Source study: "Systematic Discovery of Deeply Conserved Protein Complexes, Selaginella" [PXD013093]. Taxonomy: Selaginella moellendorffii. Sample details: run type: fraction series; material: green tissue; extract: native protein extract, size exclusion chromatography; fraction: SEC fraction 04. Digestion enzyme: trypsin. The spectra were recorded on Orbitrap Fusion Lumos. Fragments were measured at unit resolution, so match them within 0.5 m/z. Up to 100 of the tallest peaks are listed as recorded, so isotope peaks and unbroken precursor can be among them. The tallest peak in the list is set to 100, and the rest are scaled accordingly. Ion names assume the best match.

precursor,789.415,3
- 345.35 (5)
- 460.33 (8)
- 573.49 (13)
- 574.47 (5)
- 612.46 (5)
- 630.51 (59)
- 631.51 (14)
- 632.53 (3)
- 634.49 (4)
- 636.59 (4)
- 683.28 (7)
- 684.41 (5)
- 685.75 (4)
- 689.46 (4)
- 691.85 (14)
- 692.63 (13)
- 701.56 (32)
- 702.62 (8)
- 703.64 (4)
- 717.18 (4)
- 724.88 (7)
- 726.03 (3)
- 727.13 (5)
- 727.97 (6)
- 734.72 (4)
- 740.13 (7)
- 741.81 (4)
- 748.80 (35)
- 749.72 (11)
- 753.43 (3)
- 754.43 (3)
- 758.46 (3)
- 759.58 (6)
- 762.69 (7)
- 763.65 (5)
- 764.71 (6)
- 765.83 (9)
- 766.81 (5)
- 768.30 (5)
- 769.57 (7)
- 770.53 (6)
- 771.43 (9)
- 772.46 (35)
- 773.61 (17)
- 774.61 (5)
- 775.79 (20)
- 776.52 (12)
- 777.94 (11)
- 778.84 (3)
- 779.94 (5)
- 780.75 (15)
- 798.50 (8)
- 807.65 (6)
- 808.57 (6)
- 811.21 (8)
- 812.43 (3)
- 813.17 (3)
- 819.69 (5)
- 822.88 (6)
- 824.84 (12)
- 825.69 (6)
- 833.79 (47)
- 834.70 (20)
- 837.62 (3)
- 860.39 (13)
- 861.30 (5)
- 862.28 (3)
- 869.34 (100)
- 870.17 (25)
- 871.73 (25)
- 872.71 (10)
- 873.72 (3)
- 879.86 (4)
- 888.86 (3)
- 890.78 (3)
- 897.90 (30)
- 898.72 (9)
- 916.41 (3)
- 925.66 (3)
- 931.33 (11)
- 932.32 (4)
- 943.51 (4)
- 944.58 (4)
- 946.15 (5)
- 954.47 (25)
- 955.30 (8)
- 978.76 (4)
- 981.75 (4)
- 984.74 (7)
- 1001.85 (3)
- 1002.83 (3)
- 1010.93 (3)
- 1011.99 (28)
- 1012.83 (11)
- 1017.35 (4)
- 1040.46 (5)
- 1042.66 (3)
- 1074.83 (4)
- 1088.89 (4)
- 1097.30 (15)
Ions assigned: {"345.35": "y(3) +GLR", "460.33": "y(4) +D", "573.49": "y(5) +I", "630.51": "y(6) +G", "701.56": "y(7) +A", "772.46": "y(8) +A", "871.73": "y(9) +V", "984.74": "y(10) +I", "691.85": "b(14)^2+", "748.80": "b(15)^2+ +I", "833.79": "b(17)^2+ +VA", "869.34": "b(18)^2+ +A", "897.90": "b(19)^2+ +G", "954.47": "b(20)^2+ +I", "1011.99": "b(21)^2+ +D", "574.47": "y(5) isotope", "631.51": "y(6) isotope", "702.62": "y(7) isotope", "773.61": "y(8) isotope", "872.71": "y(9) isotope"}
Top hit: AFDGM(ox)ANPHLGLAAIVAAGIDGLR
Assignment confidence: very strong, 99%
Could also be: none close
Theoretical neutral mass: 2365.2213 Da
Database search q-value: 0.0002
Residues whose order the peaks leave open: A1-A14, G22-R24